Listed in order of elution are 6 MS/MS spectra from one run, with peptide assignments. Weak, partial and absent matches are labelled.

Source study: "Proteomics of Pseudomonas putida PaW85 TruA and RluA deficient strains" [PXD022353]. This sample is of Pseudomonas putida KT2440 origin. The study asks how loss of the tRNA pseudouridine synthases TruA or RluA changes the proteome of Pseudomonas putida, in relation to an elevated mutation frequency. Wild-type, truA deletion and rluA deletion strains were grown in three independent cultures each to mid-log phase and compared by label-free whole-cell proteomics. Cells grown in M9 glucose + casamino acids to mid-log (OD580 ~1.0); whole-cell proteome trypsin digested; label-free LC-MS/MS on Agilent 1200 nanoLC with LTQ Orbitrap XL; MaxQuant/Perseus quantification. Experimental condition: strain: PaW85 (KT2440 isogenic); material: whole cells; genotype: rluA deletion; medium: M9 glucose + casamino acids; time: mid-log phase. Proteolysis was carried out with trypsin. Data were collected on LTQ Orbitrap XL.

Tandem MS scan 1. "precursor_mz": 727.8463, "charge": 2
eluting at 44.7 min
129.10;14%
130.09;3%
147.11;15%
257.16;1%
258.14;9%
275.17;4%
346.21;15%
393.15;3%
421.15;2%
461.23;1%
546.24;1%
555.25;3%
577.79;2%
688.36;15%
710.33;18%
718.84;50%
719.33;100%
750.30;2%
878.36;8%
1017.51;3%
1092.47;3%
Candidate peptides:
- QGDHSEIGAVDAQK (0.75)
- QGDHSELGAVDAQK (0.25)
These differ only by I and L, which have the same mass.
Marked peaks, assuming the first:
y1: 147.11
y2: 275.17
y3: 346.21
y4: 461.23
y7: 688.36
y10: 1017.51
y11(2+): 577.79
b11(2+): 555.25
y1-H2O: 129.10
y1-NH3: 130.09
y2-H2O: 257.16
y2-NH3: 258.14
b4-NH3: 421.15
b7-NH3: 750.30
b9-NH3: 878.36
b11-NH3: 1092.47
b11-H2O(2+): 546.24
prec-H2O(2+): 718.84
prec-NH3(2+): 719.33

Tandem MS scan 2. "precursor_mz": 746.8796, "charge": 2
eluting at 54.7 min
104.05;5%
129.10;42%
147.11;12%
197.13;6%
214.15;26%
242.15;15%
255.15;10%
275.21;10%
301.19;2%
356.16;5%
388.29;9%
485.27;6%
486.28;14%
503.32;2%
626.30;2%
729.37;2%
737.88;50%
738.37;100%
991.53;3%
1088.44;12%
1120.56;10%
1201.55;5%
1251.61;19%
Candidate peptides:
- QLMEEC[+57.0215]AKDIKK (0.99)
Precursor error: +1.4 ppm
Bonds covered: 7 of 11
Order not fixed by the main ion series: Q1-L2, E5-K8
Marked peaks:
y1: 147.11
y2: 275.21
y3: 388.29
y4: 503.32
y8: 991.53
y9: 1120.56
y10: 1251.61
y10(2+): 626.30
b2: 242.15
y1-H2O: 129.10
b3-NH3: 356.16
b9-NH3: 1088.44
b10-NH3: 1201.55
a2: 214.15
prec-H2O(2+): 737.88
prec-NH3(2+): 738.37
imm M: 104.05

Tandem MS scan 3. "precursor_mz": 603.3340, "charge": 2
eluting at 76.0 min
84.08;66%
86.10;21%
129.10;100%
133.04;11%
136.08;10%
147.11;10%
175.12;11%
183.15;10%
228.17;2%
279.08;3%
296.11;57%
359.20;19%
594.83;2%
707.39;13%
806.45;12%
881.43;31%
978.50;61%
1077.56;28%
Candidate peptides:
- KVGDVYQQLR (0.99)
Precursor error: -2.5 ppm
Bonds covered: 5 of 9
Order not fixed by the main ion series: G3-D4, Y6-L9
Marked peaks:
y1: 175.12
y5: 707.39
y6: 806.45
y8: 978.50
y9: 1077.56
b2: 228.17
prec-NH3(2+): 594.83
imm K-NH3: 84.08
imm L/I: 86.10
imm Y: 136.08

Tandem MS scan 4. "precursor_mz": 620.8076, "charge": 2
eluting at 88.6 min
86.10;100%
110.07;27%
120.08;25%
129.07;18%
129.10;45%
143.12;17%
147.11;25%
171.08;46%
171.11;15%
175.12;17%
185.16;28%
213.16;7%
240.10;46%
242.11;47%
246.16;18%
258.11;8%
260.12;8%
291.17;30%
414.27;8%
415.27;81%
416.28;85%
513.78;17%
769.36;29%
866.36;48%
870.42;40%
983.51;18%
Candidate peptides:
- EQLTSDYISGK (0.99)
Precursor error: +1.9 ppm
Bonds covered: 5 of 10
Order not fixed by the main ion series: E1-Q2, S5-I8, S9-G10
Marked peaks:
y1: 147.11
y3: 291.17
y7: 769.36
y8: 870.42
y9: 983.51
b2: 258.11
y1-H2O: 129.10
b2-H2O: 240.10
imm L/I: 86.10

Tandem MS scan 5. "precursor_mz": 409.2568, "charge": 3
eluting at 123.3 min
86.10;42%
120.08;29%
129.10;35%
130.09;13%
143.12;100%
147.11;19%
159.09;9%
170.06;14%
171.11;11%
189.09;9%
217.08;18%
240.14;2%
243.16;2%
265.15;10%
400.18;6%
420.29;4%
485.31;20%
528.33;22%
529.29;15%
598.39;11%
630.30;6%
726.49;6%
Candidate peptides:
- GISELKLPAAVK (0.99)
Precursor error: +3.6 ppm
Bonds covered: 6 of 11
Order not fixed by the main ion series: G1-I2, S3-E4, P8-V11
Marked peaks:
y1: 147.11
y5: 485.31
y5(2+): 243.16
y6: 598.39
y7: 726.49
y8(2+): 420.29
y10(2+): 528.33
b2: 171.11
y1-H2O: 129.10
y1-NH3: 130.09
b3-H2O: 240.14
a2: 143.12
internal-SE-CO: 189.09
internal-SE: 217.08
imm L/I: 86.10

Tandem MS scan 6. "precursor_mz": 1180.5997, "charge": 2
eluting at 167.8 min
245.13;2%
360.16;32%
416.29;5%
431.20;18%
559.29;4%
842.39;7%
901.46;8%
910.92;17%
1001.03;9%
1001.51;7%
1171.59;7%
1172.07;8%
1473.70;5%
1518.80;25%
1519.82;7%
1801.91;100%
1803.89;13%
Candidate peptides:
- MLDAKPADGTLYYFVGSDKLR (0.90)
Precursor error: -1.4 ppm
Bonds covered: 6 of 20
Order not fixed by the main ion series: M1-L2, P6-D8, G9-D18, K19-R21
Marked peaks:
y3: 416.29
y13: 1518.80
y16: 1801.91
y16(2+): 901.46
y18(2+): 1001.03
b2: 245.13
b3: 360.16
b4: 431.20
b5: 559.29
b8: 842.39
prec-H2O(2+): 1171.59
prec-NH3(2+): 1172.07